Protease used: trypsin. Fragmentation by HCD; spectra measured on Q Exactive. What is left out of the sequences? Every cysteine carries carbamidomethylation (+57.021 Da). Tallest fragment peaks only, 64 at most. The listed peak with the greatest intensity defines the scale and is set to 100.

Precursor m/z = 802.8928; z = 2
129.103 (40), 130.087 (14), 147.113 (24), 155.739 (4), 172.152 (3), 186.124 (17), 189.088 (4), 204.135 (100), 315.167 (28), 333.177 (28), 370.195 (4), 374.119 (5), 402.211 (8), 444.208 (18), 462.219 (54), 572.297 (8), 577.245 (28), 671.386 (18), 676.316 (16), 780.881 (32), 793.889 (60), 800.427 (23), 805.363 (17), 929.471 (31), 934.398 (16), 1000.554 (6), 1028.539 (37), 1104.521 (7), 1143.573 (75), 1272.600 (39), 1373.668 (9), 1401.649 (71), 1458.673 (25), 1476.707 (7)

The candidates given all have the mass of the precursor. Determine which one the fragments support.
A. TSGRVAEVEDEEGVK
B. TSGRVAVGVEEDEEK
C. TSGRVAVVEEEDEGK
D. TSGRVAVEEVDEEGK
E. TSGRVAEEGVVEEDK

(D)
Matched fragment ions of the b and y series: 9 for A, 7 for B, 13 for C, 19 for D and 6 for E.

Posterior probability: 0.99
Assignments: 129.10 is y1-H2O, 130.09 is y1-NH3, 147.11 is y1, 186.12 is y2-H2O, 189.09 is b2, 204.14 is y2, 315.17 is y3-H2O, 333.18 is y3, 374.12 is internal-DEE, 402.21 is b4, 444.21 is y4-H2O, 462.22 is y4, 577.25 is y5, 671.39 is b7, 676.32 is y6, 793.89 is precursor-H2O^2, 800.43 is b8, 805.36 is y7, 929.47 is b9, 934.40 is y8, 1028.54 is b10, 1104.52 is y10, 1143.57 is b11, 1272.60 is b12, 1401.65 is b13, 1458.67 is b14